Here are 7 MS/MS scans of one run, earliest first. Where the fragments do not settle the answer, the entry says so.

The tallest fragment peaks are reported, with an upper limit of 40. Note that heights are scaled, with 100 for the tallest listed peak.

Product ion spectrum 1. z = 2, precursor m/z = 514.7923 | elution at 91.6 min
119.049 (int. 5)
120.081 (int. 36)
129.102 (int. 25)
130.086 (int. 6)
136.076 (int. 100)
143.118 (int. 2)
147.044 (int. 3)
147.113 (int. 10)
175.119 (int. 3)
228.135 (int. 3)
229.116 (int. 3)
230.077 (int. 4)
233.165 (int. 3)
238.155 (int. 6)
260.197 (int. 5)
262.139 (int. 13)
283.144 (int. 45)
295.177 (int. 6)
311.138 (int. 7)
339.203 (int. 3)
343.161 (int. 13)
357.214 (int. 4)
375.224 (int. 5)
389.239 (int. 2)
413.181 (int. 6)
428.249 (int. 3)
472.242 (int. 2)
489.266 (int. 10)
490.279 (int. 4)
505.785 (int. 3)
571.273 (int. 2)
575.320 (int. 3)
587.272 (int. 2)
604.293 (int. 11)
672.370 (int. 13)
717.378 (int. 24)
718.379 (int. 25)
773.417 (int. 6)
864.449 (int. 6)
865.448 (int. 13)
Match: (+27.99)-VKTPWELK (prob. 0.80) or VK(+27.99)TPWELK (prob. 0.05)
Fragment matches (top candidate):
119.049 (int. 5) <unassigned>
120.081 (int. 36) <unassigned>
129.102 (int. 25) <y1-H2O>
130.086 (int. 6) <y1-NH3>
136.076 (int. 100) <unassigned>
143.118 (int. 2) <unassigned>
147.044 (int. 3) <unassigned>
147.113 (int. 10) <y1>
175.119 (int. 3) <unassigned>
228.135 (int. 3) <unassigned>
229.116 (int. 3) <unassigned>
230.077 (int. 4) <unassigned>
233.165 (int. 3) <unassigned>
238.155 (int. 6) <b2-H2O>
260.197 (int. 5) <y2>
262.139 (int. 13) <unassigned>
283.144 (int. 45) <unassigned>
295.177 (int. 6) <unassigned>
311.138 (int. 7) <unassigned>
339.203 (int. 3) <b3-H2O>
343.161 (int. 13) <unassigned>
357.214 (int. 4) <b3>
375.224 (int. 5) <unassigned>
389.239 (int. 2) <y3>
413.181 (int. 6) <unassigned>
428.249 (int. 3) <unassigned>
472.242 (int. 2) <unassigned>
489.266 (int. 10) <unassigned>
490.279 (int. 4) <unassigned>
505.785 (int. 3) <precursor-H2O^2>
571.273 (int. 2) <unassigned>
575.320 (int. 3) <y4>
587.272 (int. 2) <unassigned>
604.293 (int. 11) <unassigned>
672.370 (int. 13) <y5>
717.378 (int. 24) <unassigned>
718.379 (int. 25) <unassigned>
773.417 (int. 6) <y6>
864.449 (int. 6) <unassigned>
865.448 (int. 13) <b7-NH3>

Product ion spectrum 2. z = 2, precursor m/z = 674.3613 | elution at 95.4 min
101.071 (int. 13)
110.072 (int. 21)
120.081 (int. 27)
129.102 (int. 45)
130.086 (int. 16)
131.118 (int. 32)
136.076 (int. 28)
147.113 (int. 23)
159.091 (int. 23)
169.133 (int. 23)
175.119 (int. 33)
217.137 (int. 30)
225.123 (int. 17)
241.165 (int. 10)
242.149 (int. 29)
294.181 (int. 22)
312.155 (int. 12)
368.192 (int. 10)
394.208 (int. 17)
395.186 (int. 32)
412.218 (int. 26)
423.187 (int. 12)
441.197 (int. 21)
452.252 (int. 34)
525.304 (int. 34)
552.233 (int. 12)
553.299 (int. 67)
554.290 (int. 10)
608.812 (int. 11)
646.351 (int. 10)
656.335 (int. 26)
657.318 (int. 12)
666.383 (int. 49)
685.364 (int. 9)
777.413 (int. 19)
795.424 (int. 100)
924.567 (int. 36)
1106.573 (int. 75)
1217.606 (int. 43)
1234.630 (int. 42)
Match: IQD(-18.01)TIEITGTFK (prob. 0.50) or IQDT(-18.01)IEITGTFK (prob. 0.40)
Protein match: Long-chain fatty acid transport protein 2 (Slc27a2, O35488) | Protein positions: 561-572
Fragment matches (top candidate):
101.071 (int. 13) <Q immonium>
110.072 (int. 21) <unassigned>
120.081 (int. 27) <F immonium>
129.102 (int. 45) <y1-H2O>
130.086 (int. 16) <y1-NH3>
131.118 (int. 32) <unassigned>
136.076 (int. 28) <unassigned>
147.113 (int. 23) <y1>
159.091 (int. 23) <unassigned>
169.133 (int. 23) <unassigned>
175.119 (int. 33) <unassigned>
217.137 (int. 30) <unassigned>
225.123 (int. 17) <b2-NH3>
241.165 (int. 10) <unassigned>
242.149 (int. 29) <b2>
294.181 (int. 22) <y2>
312.155 (int. 12) <internal-D(-18.01)TI>
368.192 (int. 10) <unassigned>
394.208 (int. 17) <unassigned>
395.186 (int. 32) <unassigned>
412.218 (int. 26) <unassigned>
423.187 (int. 12) <b4-NH3>
441.197 (int. 21) <internal-D(-18.01)TIE>
452.252 (int. 34) <y4>
525.304 (int. 34) <a5>
552.233 (int. 12) <unassigned>
553.299 (int. 67) <b5>
554.290 (int. 10) <unassigned>
608.812 (int. 11) <y11-H2O^2>
646.351 (int. 10) <unassigned>
656.335 (int. 26) <unassigned>
657.318 (int. 12) <unassigned>
666.383 (int. 49) <y6>
685.364 (int. 9) <unassigned>
777.413 (int. 19) <b7-H2O>
795.424 (int. 100) <b7>
924.567 (int. 36) <unassigned>
1106.573 (int. 75) <y10>
1217.606 (int. 43) <y11-NH3>
1234.630 (int. 42) <y11>

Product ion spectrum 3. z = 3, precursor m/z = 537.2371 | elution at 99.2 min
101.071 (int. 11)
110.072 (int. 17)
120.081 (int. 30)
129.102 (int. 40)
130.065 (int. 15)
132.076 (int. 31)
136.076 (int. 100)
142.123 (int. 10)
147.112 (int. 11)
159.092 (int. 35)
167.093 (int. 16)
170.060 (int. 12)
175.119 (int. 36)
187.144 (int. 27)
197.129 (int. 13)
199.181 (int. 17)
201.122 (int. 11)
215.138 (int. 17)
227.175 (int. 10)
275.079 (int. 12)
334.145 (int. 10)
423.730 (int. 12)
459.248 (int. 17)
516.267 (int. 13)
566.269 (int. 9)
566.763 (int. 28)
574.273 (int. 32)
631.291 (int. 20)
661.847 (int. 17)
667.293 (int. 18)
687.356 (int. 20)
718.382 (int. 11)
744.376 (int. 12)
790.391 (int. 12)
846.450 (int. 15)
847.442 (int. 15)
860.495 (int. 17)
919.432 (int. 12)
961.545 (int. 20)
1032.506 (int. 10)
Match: NC(+57.02)WQNYLDFH(+57.02)R (prob. 0.65) or NC(+57.02)WQNYLD(+57.02)FHR (prob. 0.10)
Fragment matches (top candidate):
101.071 (int. 11) <Q immonium>
110.072 (int. 17) <H immonium>
120.081 (int. 30) <F immonium>
129.102 (int. 40) <unassigned>
130.065 (int. 15) <unassigned>
132.076 (int. 31) <unassigned>
136.076 (int. 100) <Y immonium>
142.123 (int. 10) <unassigned>
147.112 (int. 11) <unassigned>
159.092 (int. 35) <W immonium>
167.093 (int. 16) <unassigned>
170.060 (int. 12) <unassigned>
175.119 (int. 36) <y1>
187.144 (int. 27) <unassigned>
197.129 (int. 13) <unassigned>
199.181 (int. 17) <unassigned>
201.122 (int. 11) <unassigned>
215.138 (int. 17) <unassigned>
227.175 (int. 10) <unassigned>
275.079 (int. 12) <b2>
334.145 (int. 10) <unassigned>
423.730 (int. 12) <unassigned>
459.248 (int. 17) <unassigned>
516.267 (int. 13) <y3>
566.269 (int. 9) <y8-H2O^2>
566.763 (int. 28) <y8-NH3^2>
574.273 (int. 32) <unassigned>
631.291 (int. 20) <y4>
661.847 (int. 17) <unassigned>
667.293 (int. 18) <unassigned>
687.356 (int. 20) <unassigned>
718.382 (int. 11) <unassigned>
744.376 (int. 12) <y5>
790.391 (int. 12) <unassigned>
846.450 (int. 15) <unassigned>
847.442 (int. 15) <unassigned>
860.495 (int. 17) <unassigned>
919.432 (int. 12) <unassigned>
961.545 (int. 20) <unassigned>
1032.506 (int. 10) <unassigned>

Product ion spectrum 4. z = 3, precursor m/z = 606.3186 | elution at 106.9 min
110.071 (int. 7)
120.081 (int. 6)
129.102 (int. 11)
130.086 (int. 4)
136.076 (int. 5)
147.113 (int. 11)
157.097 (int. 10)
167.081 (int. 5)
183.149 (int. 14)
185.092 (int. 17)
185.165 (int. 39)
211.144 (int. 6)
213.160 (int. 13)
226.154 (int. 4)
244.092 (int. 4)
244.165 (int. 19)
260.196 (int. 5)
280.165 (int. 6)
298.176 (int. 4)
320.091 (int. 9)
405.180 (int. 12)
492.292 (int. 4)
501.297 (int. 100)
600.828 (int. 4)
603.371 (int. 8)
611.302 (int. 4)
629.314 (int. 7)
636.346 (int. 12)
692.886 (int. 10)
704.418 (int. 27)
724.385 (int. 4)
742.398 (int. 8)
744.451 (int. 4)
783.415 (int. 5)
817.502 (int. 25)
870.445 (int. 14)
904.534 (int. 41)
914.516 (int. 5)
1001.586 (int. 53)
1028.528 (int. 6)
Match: AC(+47.98)PLLANDNILHHLPK (prob. 0.40)
Fragment matches:
110.071 (int. 7) <H immonium>
120.081 (int. 6) <unassigned>
129.102 (int. 11) <y1-H2O>
130.086 (int. 4) <y1-NH3>
136.076 (int. 5) <unassigned>
147.113 (int. 11) <y1>
157.097 (int. 10) <unassigned>
167.081 (int. 5) <unassigned>
183.149 (int. 14) <unassigned>
185.092 (int. 17) <unassigned>
185.165 (int. 39) <unassigned>
211.144 (int. 6) <unassigned>
213.160 (int. 13) <unassigned>
226.154 (int. 4) <y2-H2O>
244.092 (int. 4) <unassigned>
244.165 (int. 19) <y2>
260.196 (int. 5) <unassigned>
280.165 (int. 6) <unassigned>
298.176 (int. 4) <unassigned>
320.091 (int. 9) <b3>
405.180 (int. 12) <unassigned>
492.292 (int. 4) <unassigned>
501.297 (int. 100) <unassigned>
600.828 (int. 4) <y10^2>
603.371 (int. 8) <unassigned>
611.302 (int. 4) <unassigned>
629.314 (int. 7) <unassigned>
636.346 (int. 12) <y11^2>
692.886 (int. 10) <y12^2>
704.418 (int. 27) <unassigned>
724.385 (int. 4) <unassigned>
742.398 (int. 8) <unassigned>
744.451 (int. 4) <y6>
783.415 (int. 5) <unassigned>
817.502 (int. 25) <unassigned>
870.445 (int. 14) <unassigned>
904.534 (int. 41) <unassigned>
914.516 (int. 5) <unassigned>
1001.586 (int. 53) <unassigned>
1028.528 (int. 6) <unassigned>

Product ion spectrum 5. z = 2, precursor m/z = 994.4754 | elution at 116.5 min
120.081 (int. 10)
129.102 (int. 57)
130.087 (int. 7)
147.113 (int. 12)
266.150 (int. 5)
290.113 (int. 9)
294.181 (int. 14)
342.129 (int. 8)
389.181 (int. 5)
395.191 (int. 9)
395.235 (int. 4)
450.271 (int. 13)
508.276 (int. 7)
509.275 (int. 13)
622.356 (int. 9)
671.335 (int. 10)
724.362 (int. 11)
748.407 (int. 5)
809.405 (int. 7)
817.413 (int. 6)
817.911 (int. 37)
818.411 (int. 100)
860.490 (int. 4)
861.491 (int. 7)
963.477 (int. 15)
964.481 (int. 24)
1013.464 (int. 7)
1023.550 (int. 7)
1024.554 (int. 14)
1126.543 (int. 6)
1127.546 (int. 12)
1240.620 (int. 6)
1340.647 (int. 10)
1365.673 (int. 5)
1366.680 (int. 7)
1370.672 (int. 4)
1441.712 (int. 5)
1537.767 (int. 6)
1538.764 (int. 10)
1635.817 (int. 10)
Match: (+27.99)-FNVSATPEQYVPYSTTR (prob. 0.40)
Fragment matches:
120.081 (int. 10) <F immonium>
129.102 (int. 57) <unassigned>
130.087 (int. 7) <unassigned>
147.113 (int. 12) <unassigned>
266.150 (int. 5) <unassigned>
290.113 (int. 9) <b2>
294.181 (int. 14) <unassigned>
342.129 (int. 8) <unassigned>
389.181 (int. 5) <b3>
395.191 (int. 9) <unassigned>
395.235 (int. 4) <unassigned>
450.271 (int. 13) <unassigned>
508.276 (int. 7) <unassigned>
509.275 (int. 13) <unassigned>
622.356 (int. 9) <unassigned>
671.335 (int. 10) <unassigned>
724.362 (int. 11) <y6>
748.407 (int. 5) <unassigned>
809.405 (int. 7) <unassigned>
817.413 (int. 6) <unassigned>
817.911 (int. 37) <unassigned>
818.411 (int. 100) <unassigned>
860.490 (int. 4) <unassigned>
861.491 (int. 7) <unassigned>
963.477 (int. 15) <unassigned>
964.481 (int. 24) <unassigned>
1013.464 (int. 7) <unassigned>
1023.550 (int. 7) <unassigned>
1024.554 (int. 14) <unassigned>
1126.543 (int. 6) <unassigned>
1127.546 (int. 12) <unassigned>
1240.620 (int. 6) <unassigned>
1340.647 (int. 10) <y11>
1365.673 (int. 5) <unassigned>
1366.680 (int. 7) <unassigned>
1370.672 (int. 4) <unassigned>
1441.712 (int. 5) <unassigned>
1537.767 (int. 6) <unassigned>
1538.764 (int. 10) <unassigned>
1635.817 (int. 10) <unassigned>

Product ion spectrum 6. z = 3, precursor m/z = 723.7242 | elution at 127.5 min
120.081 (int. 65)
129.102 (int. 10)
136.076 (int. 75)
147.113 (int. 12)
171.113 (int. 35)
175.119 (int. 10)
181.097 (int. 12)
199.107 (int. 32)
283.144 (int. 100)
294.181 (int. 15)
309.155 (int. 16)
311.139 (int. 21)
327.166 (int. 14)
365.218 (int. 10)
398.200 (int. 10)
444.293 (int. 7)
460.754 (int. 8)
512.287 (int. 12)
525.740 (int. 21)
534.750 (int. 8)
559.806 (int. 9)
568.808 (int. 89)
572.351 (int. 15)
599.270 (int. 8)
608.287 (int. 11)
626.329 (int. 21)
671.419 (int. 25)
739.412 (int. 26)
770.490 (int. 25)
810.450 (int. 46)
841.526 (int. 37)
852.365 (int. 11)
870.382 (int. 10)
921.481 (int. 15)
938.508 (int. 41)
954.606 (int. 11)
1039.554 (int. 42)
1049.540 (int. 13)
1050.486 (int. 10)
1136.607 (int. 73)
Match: (+27.99)-HHHTEVTPTFIAVVQAVVR (prob. 0.15) or HHHTEVT(+27.99)PTFIAVVQAVVR (prob. 0.10) or HHHT(+27.99)EVTPTFIAVVQAVVR (prob. 0.10)
Fragment matches (top candidate):
120.081 (int. 65) <F immonium>
129.102 (int. 10) <unassigned>
136.076 (int. 75) <unassigned>
147.113 (int. 12) <unassigned>
171.113 (int. 35) <unassigned>
175.119 (int. 10) <y1>
181.097 (int. 12) <unassigned>
199.107 (int. 32) <unassigned>
283.144 (int. 100) <unassigned>
294.181 (int. 15) <unassigned>
309.155 (int. 16) <unassigned>
311.139 (int. 21) <unassigned>
327.166 (int. 14) <unassigned>
365.218 (int. 10) <unassigned>
398.200 (int. 10) <unassigned>
444.293 (int. 7) <y4>
460.754 (int. 8) <unassigned>
512.287 (int. 12) <unassigned>
525.740 (int. 21) <b9-H2O^2>
534.750 (int. 8) <b9^2>
559.806 (int. 9) <unassigned>
568.808 (int. 89) <unassigned>
572.351 (int. 15) <y5>
599.270 (int. 8) <b10-H2O^2>
608.287 (int. 11) <unassigned>
626.329 (int. 21) <unassigned>
671.419 (int. 25) <y6>
739.412 (int. 26) <unassigned>
770.490 (int. 25) <y7>
810.450 (int. 46) <unassigned>
841.526 (int. 37) <y8>
852.365 (int. 11) <unassigned>
870.382 (int. 10) <b7>
921.481 (int. 15) <unassigned>
938.508 (int. 41) <unassigned>
954.606 (int. 11) <y9>
1039.554 (int. 42) <unassigned>
1049.540 (int. 13) <unassigned>
1050.486 (int. 10) <unassigned>
1136.607 (int. 73) <unassigned>

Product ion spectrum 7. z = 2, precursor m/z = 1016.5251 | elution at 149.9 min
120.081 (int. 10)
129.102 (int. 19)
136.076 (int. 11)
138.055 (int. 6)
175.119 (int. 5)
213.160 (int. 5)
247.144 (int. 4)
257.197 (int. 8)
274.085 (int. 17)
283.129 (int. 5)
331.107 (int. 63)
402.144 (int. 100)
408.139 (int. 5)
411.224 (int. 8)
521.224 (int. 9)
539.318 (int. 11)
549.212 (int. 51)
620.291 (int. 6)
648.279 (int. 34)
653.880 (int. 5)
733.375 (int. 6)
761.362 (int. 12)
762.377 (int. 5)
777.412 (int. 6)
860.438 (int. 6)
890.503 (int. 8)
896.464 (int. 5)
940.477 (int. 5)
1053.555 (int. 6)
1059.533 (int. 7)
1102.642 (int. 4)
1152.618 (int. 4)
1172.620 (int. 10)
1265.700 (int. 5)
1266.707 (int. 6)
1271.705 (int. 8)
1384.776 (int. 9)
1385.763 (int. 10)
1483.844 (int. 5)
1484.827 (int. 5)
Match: (+27.99)-GMGGAFVLVLYDEIKKYT (prob. 0.90)
Elemental formula: C95H146N20O27S | Calculated mass: 2031.0387 Da | Bonds covered: 12 of 17 | Protein match: ADP/ATP translocase 2 (Slc25a5, P51881) | Protein positions: 281-298 | Stretches of unproven order: G1-G3, D12-I14, Y17-T18
Fragment matches:
120.081 (int. 10) <F immonium>
129.102 (int. 19) <unassigned>
136.076 (int. 11) <Y immonium>
138.055 (int. 6) <unassigned>
175.119 (int. 5) <unassigned>
213.160 (int. 5) <internal-VL>
247.144 (int. 4) <internal-FV>
257.197 (int. 8) <internal-KK>
274.085 (int. 17) <b3>
283.129 (int. 5) <y2>
331.107 (int. 63) <b4>
402.144 (int. 100) <b5>
408.139 (int. 5) <internal-YDE>
411.224 (int. 8) <y3>
521.224 (int. 9) <internal-LYDE>
539.318 (int. 11) <y4>
549.212 (int. 51) <b6>
620.291 (int. 6) <unassigned>
648.279 (int. 34) <b7>
653.880 (int. 5) <unassigned>
733.375 (int. 6) <a8>
761.362 (int. 12) <b8>
762.377 (int. 5) <unassigned>
777.412 (int. 6) <unassigned>
860.438 (int. 6) <b9>
890.503 (int. 8) <unassigned>
896.464 (int. 5) <y7>
940.477 (int. 5) <unassigned>
1053.555 (int. 6) <unassigned>
1059.533 (int. 7) <y8>
1102.642 (int. 4) <unassigned>
1152.618 (int. 4) <unassigned>
1172.620 (int. 10) <y9>
1265.700 (int. 5) <unassigned>
1266.707 (int. 6) <unassigned>
1271.705 (int. 8) <unassigned>
1384.776 (int. 9) <y11>
1385.763 (int. 10) <unassigned>
1483.844 (int. 5) <y12>
1484.827 (int. 5) <unassigned>

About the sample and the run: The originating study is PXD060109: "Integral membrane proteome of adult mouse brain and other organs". Sample origin: Mus musculus. The sample: genotype: wild type; material: kidney; extract: integral membrane fraction (carbonate-extracted); time: adult. Protease used: trypsin.